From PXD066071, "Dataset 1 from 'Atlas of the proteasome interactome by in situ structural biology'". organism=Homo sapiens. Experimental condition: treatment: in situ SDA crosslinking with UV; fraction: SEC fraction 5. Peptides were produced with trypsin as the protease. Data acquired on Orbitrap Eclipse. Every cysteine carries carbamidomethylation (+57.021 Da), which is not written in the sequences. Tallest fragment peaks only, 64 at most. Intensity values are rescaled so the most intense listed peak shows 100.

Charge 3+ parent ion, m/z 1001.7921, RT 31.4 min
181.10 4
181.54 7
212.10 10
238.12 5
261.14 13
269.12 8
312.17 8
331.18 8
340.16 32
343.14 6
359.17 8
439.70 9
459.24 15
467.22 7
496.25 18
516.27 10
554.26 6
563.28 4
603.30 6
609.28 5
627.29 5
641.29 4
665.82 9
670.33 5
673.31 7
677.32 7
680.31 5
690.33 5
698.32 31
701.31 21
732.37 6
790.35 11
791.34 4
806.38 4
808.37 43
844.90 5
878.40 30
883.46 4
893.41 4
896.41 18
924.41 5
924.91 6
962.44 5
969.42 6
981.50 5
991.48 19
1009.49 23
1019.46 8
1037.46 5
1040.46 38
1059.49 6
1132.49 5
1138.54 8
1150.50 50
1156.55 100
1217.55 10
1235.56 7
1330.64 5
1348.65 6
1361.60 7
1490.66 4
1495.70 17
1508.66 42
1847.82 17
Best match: LYQSAGGMPGGMPGGFPGGGAPPSGGASSGPTIE (90%)
Modified residues: none
Calculated monoisotopic mass: 3002.3539 Da
Error: +0.2 ppm
Matched intensity: 56%
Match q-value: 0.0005
Protein: Heat shock cognate 71 kDa protein (HSPA8, P11142)
Position in protein: 610-643
Measured neutral mass: 3002.354 Da
Termini: one end was not made by the enzyme
Marked peaks: y13 1156.55, b12 1150.50, b8 808.37, b16 1508.66, PGGGA internal 340.16, b21 1847.82, y18 1495.70, y4 459.24, y2 261.14, b8-H2O 790.35, PGG internal 212.10, y5 516.27, PGGF internal 359.17, y13-H2O 1138.54, PGGG internal 269.12, b11 1019.46, b15 1361.60, b7 677.32, PPSGGA internal 467.22, y6 603.30, y12 1059.49, GGMP internal 343.14, b12-H2O 1132.49, b10 962.44, y7 690.33, b8-NH3 791.34, b5 563.28, b16-H2O 1490.66